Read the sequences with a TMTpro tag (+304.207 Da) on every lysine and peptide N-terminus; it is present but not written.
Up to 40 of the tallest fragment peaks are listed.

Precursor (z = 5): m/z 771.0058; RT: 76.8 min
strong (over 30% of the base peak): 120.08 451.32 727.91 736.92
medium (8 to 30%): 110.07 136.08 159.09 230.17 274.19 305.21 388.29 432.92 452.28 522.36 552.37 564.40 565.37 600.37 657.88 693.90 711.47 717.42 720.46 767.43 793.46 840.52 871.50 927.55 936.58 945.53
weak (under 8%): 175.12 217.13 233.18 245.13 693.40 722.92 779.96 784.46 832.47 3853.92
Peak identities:
- 451.32: y1
- 564.40: y2
- 711.47: y3
- 840.52: y4
- 927.55: y5
- 452.28: b1
- 565.37: b2
- 767.43: b4
- 600.37: b5++
- 657.88: b6++
- 693.40: b7++
- 736.92: b8++
- 793.46: b9++
- 871.50: b11++
- 727.91: b8-H2O++
- 784.46: b9-H2O++
- 110.07: imm. H
- 120.08: imm. F
- 305.21: intact tag
- 693.90: b7++ M+1
What it could be:
1. FISDKDASIVGFFDDSFSEAHSEFLK (very high)
Mods: only the fixed ones; Molecular formula: C159[13C]21H267N33[15N]6O53; Theoretical neutral mass: 3849.9923 Da; Error: +0.1 ppm; Explained intensity: 68%; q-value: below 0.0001; From protein: Protein disulfide-isomerase A3 (PDIA3, P30101); Location: 148-173; Taxon: Homo sapiens; Residues whose order the peaks leave open: S3-D4, V10-G11, F12-H21

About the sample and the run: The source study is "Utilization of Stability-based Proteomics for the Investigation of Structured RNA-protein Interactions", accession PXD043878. The sample derives from Homo sapiens. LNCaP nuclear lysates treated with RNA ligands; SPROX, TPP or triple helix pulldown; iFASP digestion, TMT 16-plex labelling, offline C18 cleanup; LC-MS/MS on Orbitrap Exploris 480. Recorded for this sample: strain: LNCaP; material: nuclear lysate. Proteins were subjected to digestion with trypsin. The instrument in this experiment was Orbitrap Exploris 480; ions were fragmented by HCD.